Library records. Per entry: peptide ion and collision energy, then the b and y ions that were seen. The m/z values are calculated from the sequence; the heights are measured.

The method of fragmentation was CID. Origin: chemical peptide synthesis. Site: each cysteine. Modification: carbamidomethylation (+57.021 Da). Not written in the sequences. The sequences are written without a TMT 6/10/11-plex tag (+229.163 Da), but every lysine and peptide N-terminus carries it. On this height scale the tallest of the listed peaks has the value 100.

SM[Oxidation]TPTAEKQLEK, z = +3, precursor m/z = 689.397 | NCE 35
317.202 8 b1
376.276 32 y1
464.238 5 b2
505.318 18 y2
552.363 96 y5^2+
565.285 12 b3
616.884 15 y6^2+
618.402 19 y3
652.403 14 y7^2+
660.865 15 b8^2+
662.338 90 b4
702.927 3 y8^2+
724.895 16 b9^2+
746.461 12 y4
751.453 100 y9^2+
763.386 2 b5
781.437 9 b10^2+
801.977 22 y10^2+
834.423 5 b6
845.958 20 b11^2+
875.495 8 y11^2+
963.465 14 b7
1103.719 2 y5
1232.761 1 y6

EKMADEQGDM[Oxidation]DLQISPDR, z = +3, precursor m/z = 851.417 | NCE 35
359.213 5 b1
387.199 5 y3
474.231 21 y4
517.291 100 b5^2+
581.813 21 b6^2+
587.315 11 y5
631.788 5 y11^2+
645.842 21 b7^2+
674.353 11 b8^2+
715.373 11 y6
731.866 53 b9^2+
817.852 11 y14^2+
828.457 37 y7
862.897 37 b11^2+
919.439 11 b12^2+
943.484 5 y8
983.469 26 b13^2+
1033.575 11 b5
1040.011 26 b14^2+
1090.520 11 y9
1162.618 5 b6
1189.566 21 b17^2+
1519.669 5 y13

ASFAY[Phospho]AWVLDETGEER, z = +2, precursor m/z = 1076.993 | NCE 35
301.207 1 b1
304.162 5 y2
388.239 12 b2
433.204 3 y3
474.717 5 y8^2+
490.226 10 y4
524.251 3 y9^2+
535.308 19 b3
591.273 27 y5
606.345 24 b4
617.291 2 y10^2+
652.810 2 y11^2+
720.316 100 y6
774.324 3 y12^2+
809.843 1 y13^2+
835.343 39 y7
849.375 36 b5
883.377 4 y14^2+
920.412 43 b6
926.893 3 y15^2+
948.427 65 y8
1047.495 44 y9
1106.491 38 b7
1205.559 62 b8
1233.575 36 y10
1304.612 31 y11
1318.643 32 b9
1433.670 89 b10
1547.641 13 y12
1562.713 14 b11
1618.678 18 y13
1663.761 3 b12
1720.782 2 b13
1765.747 12 y14
1849.825 9 b14
1852.779 17 y15
1978.867 11 b15

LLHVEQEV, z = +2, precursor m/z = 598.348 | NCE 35
247.129 1 y2
343.254 2 b1
346.736 2 b4^2+
375.187 5 y3
411.258 10 b5^2+
456.338 6 b2
475.287 50 b6^2+
504.230 4 y4
539.808 100 b7^2+
593.397 6 b3
692.466 18 b4
740.357 2 y6
821.508 21 b5
853.441 1 y7
949.567 5 b6

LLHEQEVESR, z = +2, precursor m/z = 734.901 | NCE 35
262.151 62 y2
343.254 63 b1
374.185 1 y6^2+
391.194 5 y3
425.753 16 b5^2+
456.338 62 b2
490.262 90 y4
507.236 8 y8^2+
539.808 19 b7^2+
593.397 40 b3
604.330 23 b8^2+
619.305 10 y5
647.846 2 b9^2+
722.440 45 b4
747.363 37 y6
850.498 18 b5
876.406 45 y7
979.541 51 b6
1013.465 100 y8
1078.609 23 b7
1126.549 73 y9
1207.652 87 b8
1294.684 11 b9

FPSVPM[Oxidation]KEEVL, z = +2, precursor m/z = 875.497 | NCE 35
377.239 100 b1
660.392 80 b4
687.381 20 y10^2+
695.894 20 b8^2+
760.415 100 b9^2+
809.949 80 b10^2+
1090.602 80 y7
1373.755 100 y10

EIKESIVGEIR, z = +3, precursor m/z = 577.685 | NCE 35
175.119 4 y1
288.203 43 y2
359.213 3 b1
415.281 2 b3^2+
472.297 1 b2
474.267 2 y4
479.802 10 b4^2+
523.318 11 b5^2+
579.860 2 b6^2+
629.395 16 b7^2+
630.380 4 y9^2+
657.905 16 b8^2+
686.420 6 y6
722.427 100 b9^2+
773.452 5 y7
778.969 8 b10^2+
902.494 1 y8

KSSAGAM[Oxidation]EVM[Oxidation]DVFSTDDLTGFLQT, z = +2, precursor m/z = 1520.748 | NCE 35
587.428 22 b1
666.346 6 y6
674.460 7 b2
761.492 20 b3
779.430 11 y7
832.529 31 b4
848.936 20 b12^2+
889.551 15 b5
894.457 6 y8
922.470 26 b13^2+
960.588 28 b6
1009.484 6 y9
1016.510 6 b15^2+
1074.024 31 b16^2+
1107.623 15 b7
1110.531 6 y10
1131.537 63 b17^2+
1188.079 22 b18^2+
1197.563 44 y11
1236.666 31 b8
1238.603 30 b19^2+
1267.114 24 b20^2+
1335.734 39 b9
1340.648 87 b21^2+
1344.632 17 y12
1397.190 67 b22^2+
1443.700 15 y13
1461.219 100 b23^2+
1482.770 22 b10
1597.797 76 b11
1696.865 43 b12
1804.831 2 y16
1843.933 41 b13
1930.965 7 b14

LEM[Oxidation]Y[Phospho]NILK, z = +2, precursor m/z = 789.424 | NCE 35
343.254 40 b1
376.276 100 y1
472.297 63 b2
489.360 49 y2
602.444 16 y3
618.301 2 y7^2+
619.332 6 b3
716.487 15 y4
862.362 5 b4
959.516 14 y5
976.405 14 b5
1089.489 32 b6
1106.552 28 y6
1202.573 58 b7
1235.594 2 y7

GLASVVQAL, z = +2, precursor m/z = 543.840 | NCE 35
203.139 30 y2
331.198 40 y3
430.266 30 y4
471.313 10 b3
657.413 70 b5
756.482 100 b6
884.540 100 b7
955.577 10 b8